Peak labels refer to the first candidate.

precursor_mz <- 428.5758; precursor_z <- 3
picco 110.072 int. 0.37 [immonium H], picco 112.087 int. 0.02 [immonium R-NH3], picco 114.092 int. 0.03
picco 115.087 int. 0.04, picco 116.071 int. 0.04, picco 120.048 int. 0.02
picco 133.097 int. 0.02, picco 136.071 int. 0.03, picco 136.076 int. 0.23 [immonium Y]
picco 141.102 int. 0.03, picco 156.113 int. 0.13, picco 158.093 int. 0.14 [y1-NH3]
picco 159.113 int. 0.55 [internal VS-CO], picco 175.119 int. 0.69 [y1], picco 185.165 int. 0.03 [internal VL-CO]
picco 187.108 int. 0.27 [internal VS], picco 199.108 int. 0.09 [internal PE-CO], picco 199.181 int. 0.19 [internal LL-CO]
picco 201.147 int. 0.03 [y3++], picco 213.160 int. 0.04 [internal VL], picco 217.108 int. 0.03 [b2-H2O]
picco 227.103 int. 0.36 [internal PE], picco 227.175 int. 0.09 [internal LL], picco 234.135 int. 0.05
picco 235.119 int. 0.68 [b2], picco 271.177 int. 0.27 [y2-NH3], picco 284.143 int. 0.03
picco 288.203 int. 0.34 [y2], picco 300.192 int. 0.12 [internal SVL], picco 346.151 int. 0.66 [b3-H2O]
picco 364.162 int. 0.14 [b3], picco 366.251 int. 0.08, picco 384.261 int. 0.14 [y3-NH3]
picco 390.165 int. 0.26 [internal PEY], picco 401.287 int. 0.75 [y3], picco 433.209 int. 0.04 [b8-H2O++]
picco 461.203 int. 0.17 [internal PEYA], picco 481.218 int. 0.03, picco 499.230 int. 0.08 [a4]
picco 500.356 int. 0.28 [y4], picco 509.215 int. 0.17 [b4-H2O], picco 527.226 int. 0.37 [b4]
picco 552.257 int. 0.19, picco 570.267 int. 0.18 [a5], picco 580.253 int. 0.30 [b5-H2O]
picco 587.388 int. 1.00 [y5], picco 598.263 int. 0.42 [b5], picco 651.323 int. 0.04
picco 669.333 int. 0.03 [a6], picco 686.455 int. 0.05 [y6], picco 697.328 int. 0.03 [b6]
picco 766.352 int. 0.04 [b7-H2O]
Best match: HPEYAVSVLLR
Confidence: secure, 99%
Chemical formula: C59H94N16O16 | Theoretical neutral mass: 1282.7034 Da | Precursor mass error: +1.7 ppm | Intensity explained: 93% | Backbone bonds with an ion: 9 of 10 | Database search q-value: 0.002 | From protein: Albumin (ALB, P02769) | Species: Bos taurus | Measured neutral mass: 1282.706 Da | Order taken from the database: H1-P2

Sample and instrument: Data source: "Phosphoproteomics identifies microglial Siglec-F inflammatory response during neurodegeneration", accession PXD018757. The origin of the sample is Mus musculus. The sample: method: TMT labelled, phosphopeptide enrichment, LC-MS/MS. The proteins had been digested by trypsin. Fragmentation was carried out by HCD.